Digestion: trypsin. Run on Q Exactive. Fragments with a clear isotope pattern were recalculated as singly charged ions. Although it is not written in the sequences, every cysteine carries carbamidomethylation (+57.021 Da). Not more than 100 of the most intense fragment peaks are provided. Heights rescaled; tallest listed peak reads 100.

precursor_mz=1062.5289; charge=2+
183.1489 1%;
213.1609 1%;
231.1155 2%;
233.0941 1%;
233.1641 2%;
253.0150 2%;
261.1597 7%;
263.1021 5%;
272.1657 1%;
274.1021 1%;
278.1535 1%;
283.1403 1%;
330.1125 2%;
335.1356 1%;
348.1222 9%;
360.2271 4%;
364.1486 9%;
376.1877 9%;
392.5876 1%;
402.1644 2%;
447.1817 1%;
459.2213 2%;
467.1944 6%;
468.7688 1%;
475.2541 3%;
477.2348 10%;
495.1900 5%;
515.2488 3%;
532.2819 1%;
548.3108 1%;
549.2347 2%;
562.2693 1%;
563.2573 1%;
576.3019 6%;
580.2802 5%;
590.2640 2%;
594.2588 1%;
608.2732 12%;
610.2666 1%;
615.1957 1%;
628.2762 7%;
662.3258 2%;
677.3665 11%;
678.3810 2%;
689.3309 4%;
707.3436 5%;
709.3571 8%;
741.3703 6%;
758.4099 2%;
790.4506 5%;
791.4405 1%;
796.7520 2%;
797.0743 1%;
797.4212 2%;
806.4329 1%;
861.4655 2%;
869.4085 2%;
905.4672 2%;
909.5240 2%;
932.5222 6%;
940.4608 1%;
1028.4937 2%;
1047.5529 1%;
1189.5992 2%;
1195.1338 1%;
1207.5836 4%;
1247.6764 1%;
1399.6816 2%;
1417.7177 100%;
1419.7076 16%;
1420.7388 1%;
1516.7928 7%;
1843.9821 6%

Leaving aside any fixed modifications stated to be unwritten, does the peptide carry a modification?
No, nothing to report.

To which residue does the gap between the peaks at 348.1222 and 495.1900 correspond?
The gap comes to 147.0678. The residue that fits is phenylalanine (F), residue mass 147.0684.

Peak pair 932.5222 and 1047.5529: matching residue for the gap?
Gap 115.0307: aspartate (D), residue mass 115.0269.

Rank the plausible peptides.
MTDFLVPLCDAAIGAASLMK
Assignment confidence: 0.99

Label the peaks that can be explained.
213.1609: internal LV; 233.0941: b2; 233.1641: internal FL-28; 261.1597: internal FL; 263.1021: internal DF; 278.1535: y2; 330.1125: b3-18; 348.1222: b3; 360.2271: internal FLV; 364.1486: internal TDF; 376.1877: internal DFL; 467.1944: a4; 475.2541: internal DFLV; 477.2348: internal TDFL; 495.1900: b4; 532.2819: y5-17; 580.2802: a5; 590.2640: b5-18; 608.2732: b5; 628.2762: internal PLCDAA; 677.3665: y7; 689.3309: b6-18; 707.3436: b6; 709.3571: y14^2; 790.4506: y8; 806.4329: y16-18^2; 932.5222: y10; 1047.5529: y11; 1207.5836: y12; 1417.7177: y14; 1516.7928: y15

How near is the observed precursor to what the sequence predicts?
A theoretical m/z of 1062.5305 puts the error at -1.5 ppm.

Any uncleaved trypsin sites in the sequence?
No.

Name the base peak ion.
Peak at m/z 1417.7177, assigned y14: the last 14 residues (PLCDAAIGAASLMK), charge 1+.